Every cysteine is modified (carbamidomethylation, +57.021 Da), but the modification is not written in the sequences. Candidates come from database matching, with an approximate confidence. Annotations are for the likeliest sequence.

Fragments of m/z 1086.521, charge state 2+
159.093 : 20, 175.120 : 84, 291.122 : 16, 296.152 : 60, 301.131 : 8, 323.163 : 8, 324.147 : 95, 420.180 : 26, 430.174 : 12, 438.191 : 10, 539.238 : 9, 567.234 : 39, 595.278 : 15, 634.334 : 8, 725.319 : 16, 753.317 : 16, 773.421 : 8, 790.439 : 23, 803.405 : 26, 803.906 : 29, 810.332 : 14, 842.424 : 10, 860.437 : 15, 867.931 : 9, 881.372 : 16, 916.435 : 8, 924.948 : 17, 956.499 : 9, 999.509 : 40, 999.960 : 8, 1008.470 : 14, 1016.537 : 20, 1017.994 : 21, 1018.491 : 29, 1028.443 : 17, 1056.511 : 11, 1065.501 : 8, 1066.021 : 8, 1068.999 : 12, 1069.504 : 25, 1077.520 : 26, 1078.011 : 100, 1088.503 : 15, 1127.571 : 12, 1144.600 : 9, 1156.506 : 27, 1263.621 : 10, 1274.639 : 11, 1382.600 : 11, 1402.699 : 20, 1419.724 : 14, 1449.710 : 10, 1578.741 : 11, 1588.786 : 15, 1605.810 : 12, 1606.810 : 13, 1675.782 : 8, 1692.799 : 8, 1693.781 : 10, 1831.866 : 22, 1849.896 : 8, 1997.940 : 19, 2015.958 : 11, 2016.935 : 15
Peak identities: 175.12 = y1 +R | 790.44 = y6 | 1016.54 = y8 +PQ[Deamidated] | 1144.60 = y9 +Q | 1419.72 = y12 +GAF | 1605.81 = y13 +W | 803.41 = y13(2+) | 867.93 = y14(2+) +E | 924.95 = y15(2+) +N | 1017.99 = y16(2+) +W | 324.15 = b2 +HW | 438.19 = b3 +N | 567.23 = b4 +E | 753.32 = b5 +W | 810.33 = b6 +G | 881.37 = b7 +A | 1028.44 = b8 +F | 1156.51 = b9 +Q | 1382.60 = b11 +PQ[Deamidated] | 1997.94 = b16 | 773.42 = y6-NH3 | 999.51 = y8-NH3 | 1127.57 = y9-NH3 | 1274.64 = y10-NH3 | 1402.70 = y12-NH3 | 1588.79 = y13-NH3 | 1831.87 = y15-NH3 | 916.44 = y15-NH3(2+) | 420.18 = b3-H2O | 296.15 = a2 | 539.24 = a4 | 725.32 = a5 | 1077.52 = precursor-H2O(2+) | 1078.01 = precursor-NH3(2+) | 301.13 = int(WN) | 430.17 = int(WNE) | 159.09 = Imm-W | 803.91 = y13(2+) isotope | 1018.49 = y16(2+) isotope | 1606.81 = y13 isotope
Possible identities:
* HWNEWGAFQPQ[Deamidated]MQSLRR (confidence 0.98)
Modified residues: deamidation on Q11
Formula: C97H138N30O26S
Theoretical neutral mass: 2171.0119 Da
Bond coverage: 11 of 16
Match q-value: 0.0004
Organism: Homo sapiens
Observed mass: 2171.027 Da
Residues the ladder does not order: P10-Q11, M12-R16

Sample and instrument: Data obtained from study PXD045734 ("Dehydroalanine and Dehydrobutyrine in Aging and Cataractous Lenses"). Taxonomy: Homo sapiens. Digestion of the proteins employed trypsin. Mass spectrometer: Q Exactive. Fragmentation method: HCD.